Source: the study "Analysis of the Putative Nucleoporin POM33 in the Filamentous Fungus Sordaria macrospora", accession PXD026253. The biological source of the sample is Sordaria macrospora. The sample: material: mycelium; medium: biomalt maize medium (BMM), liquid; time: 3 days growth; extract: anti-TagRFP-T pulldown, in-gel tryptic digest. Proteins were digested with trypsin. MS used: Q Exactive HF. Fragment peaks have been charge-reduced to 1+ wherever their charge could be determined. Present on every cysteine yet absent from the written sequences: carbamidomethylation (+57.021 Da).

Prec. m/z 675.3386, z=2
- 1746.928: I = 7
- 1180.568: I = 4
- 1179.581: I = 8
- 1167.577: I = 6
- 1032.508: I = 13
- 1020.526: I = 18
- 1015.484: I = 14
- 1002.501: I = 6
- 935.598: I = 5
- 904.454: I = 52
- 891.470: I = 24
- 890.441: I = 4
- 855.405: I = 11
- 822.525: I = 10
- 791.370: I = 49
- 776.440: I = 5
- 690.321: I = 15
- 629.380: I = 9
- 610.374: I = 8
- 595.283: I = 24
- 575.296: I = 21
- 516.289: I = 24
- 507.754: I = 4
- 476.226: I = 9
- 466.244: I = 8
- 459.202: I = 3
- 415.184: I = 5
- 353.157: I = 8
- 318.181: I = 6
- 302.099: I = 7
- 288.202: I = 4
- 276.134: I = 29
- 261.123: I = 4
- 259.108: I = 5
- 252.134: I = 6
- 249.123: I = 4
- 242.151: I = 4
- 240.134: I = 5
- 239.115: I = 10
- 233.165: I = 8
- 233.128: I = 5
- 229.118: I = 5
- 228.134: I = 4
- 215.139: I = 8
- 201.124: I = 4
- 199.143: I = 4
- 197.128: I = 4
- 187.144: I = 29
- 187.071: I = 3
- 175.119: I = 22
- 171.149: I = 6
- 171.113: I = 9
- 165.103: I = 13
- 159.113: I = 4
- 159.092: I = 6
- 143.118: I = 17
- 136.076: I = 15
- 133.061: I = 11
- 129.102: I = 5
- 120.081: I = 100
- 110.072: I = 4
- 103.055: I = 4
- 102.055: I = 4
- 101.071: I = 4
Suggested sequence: GIFQITDVWDR, probability 90%
Modifications: none
Precursor mass error: -11.0 ppm
Bonds covered: 8 of 10
Observed mass: 1348.663 Da
Labelled peaks: immonium Q 101.071; immonium F 120.081; a2 143.118; immonium W 159.092; b2 171.113; y1 175.119; int. IT-28 187.144; int. IT-18 197.128; int. IT 215.139; int. QI 242.151; int. FQ 276.134; b3 318.181; y3-17 459.202; y3 476.226; y8-18^2 507.754; y4 575.296; y5 690.321; y6 791.370; y7 904.454; y8-17 1015.484; y8 1032.508; y9 1179.581